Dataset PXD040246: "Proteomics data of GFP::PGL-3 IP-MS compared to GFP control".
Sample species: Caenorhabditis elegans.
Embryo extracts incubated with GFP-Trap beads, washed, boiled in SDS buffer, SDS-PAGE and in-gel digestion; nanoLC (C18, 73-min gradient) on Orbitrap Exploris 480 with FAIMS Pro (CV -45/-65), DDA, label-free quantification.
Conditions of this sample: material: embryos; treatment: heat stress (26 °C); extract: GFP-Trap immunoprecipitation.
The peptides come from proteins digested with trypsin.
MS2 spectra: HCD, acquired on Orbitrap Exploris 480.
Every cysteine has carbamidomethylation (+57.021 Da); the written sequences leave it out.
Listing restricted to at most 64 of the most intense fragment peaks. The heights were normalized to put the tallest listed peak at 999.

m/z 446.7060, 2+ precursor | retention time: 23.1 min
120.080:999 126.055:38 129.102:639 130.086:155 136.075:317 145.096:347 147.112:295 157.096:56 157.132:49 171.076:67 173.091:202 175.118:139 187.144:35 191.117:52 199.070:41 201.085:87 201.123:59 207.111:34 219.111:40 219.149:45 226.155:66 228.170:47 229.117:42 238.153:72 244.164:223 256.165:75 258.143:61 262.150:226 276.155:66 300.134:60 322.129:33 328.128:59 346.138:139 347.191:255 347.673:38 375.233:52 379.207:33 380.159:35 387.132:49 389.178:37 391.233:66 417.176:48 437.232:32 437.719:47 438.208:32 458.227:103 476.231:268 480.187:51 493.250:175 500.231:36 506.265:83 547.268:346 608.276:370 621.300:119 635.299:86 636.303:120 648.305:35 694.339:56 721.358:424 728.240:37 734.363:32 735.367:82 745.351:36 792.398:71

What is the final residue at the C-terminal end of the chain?
Lysine, symbol K.

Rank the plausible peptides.
(-17.03)-QSFAEAEK, confident

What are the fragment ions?
Imm-F: 120.080
y1-H2O: 129.102
y1-NH3: 130.086
y1: 147.112
a2: 171.076
b2: 199.070
y2-H2O: 258.143
y2: 276.155
b3-H2O: 328.128
b3: 346.138
y3: 347.191
y6(2+): 347.673
a4: 389.178
b4: 417.176
y4-H2O: 458.227
y4: 476.231
y5: 547.268
y6: 694.339